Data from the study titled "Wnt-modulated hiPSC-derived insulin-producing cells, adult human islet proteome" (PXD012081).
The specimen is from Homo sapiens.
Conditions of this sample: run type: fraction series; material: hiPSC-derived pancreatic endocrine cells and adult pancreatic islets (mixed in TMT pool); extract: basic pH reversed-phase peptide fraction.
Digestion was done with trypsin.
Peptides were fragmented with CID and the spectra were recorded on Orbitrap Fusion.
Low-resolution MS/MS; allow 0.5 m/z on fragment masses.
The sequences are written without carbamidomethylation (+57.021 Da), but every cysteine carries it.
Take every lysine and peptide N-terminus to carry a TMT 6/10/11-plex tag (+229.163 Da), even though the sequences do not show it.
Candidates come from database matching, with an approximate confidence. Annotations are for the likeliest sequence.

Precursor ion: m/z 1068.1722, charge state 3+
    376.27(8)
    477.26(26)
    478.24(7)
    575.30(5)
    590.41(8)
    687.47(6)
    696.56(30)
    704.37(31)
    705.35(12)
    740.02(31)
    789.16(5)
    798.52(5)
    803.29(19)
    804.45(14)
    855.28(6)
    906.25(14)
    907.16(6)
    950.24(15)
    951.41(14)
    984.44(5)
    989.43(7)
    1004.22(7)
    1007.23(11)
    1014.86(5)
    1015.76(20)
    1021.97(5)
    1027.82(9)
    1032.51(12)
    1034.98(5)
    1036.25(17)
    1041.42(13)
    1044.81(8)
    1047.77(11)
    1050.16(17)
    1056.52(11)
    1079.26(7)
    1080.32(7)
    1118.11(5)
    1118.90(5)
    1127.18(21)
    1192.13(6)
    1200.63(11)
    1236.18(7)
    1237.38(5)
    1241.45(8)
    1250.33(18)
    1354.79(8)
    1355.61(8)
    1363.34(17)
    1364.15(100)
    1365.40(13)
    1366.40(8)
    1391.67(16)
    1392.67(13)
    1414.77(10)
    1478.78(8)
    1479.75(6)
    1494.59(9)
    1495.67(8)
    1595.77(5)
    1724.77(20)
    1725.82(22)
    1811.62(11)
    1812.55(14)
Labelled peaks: y1 = 376.27, y2 = 477.26, y3 = 590.41, y4 = 704.37, y5 = 803.29, y6 = 950.24, y10 = 1391.67, y10++ = 696.56, y11 = 1478.78, y11++ = 740.02, y13++ = 855.28, y15++ = 984.44, y16++ = 1041.42, b3 = 575.30, b7 = 1007.23, b11 = 1494.59, b12 = 1595.77, b12++ = 798.52, b13 = 1724.77, b14 = 1811.62, b18++ = 1127.18, b19++ = 1200.63, b20++ = 1250.33, b22++ = 1363.34, y16-H2O++ = 1032.51, b12-H2O++ = 789.16, b18-H2O++ = 1118.11, b6 or b14++ = 906.25, y2 13C = 478.24, y4 13C = 705.35, y10 13C = 1392.67, y11 13C = 1479.75, b11 13C = 1495.67, b13 13C = 1725.82, b14 13C = 1812.55
Putative peptide: DVMSDETNN[Deamidated]EETESPSQEFVNITK
Estimated confidence: 60%
Other candidates: DVMSDETN[Deamidated]NEETESPSQEFVNITK (confidence 35%)
The fragments leave the site open.
Protein: Microtubule-associated protein 1B (MAP1B, P46821)
Organism: Homo sapiens